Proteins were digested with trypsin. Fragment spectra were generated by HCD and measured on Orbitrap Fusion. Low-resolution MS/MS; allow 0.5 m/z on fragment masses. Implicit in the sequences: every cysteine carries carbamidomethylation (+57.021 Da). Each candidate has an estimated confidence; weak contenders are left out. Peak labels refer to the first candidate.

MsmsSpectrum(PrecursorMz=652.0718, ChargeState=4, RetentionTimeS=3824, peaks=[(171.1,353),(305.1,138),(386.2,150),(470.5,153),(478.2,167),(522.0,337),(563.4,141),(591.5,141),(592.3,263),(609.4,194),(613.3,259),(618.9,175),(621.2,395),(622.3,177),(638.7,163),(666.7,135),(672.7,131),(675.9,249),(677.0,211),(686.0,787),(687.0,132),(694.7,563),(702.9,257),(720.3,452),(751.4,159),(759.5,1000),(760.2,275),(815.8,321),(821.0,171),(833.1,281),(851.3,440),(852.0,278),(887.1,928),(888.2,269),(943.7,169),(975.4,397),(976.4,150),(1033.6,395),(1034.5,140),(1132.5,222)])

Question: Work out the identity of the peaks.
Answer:
* 759.5 = y13++
* 887.1 = y16++
* 686.0 = y12++
* 720.3 = b6+
* 851.3 = y15++
* 975.4 = b9+
* 621.2 = y11++
* 815.8 = y14++
* 592.3 = b5+
* 609.4 = b11-H2O++
* 943.7 = y17++
* 478.2 = b4+
* 751.4 = y6-H2O+ or b20+++
* 976.4 = b9+ M+1

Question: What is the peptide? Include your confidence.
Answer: KEGYNQIAAIFEETAGNEREHAK - high

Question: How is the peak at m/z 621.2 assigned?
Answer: The peak at m/z 621.2 is assigned to y11++, which represents the last 11 residues (ETAGNEREHAK), charge 2+.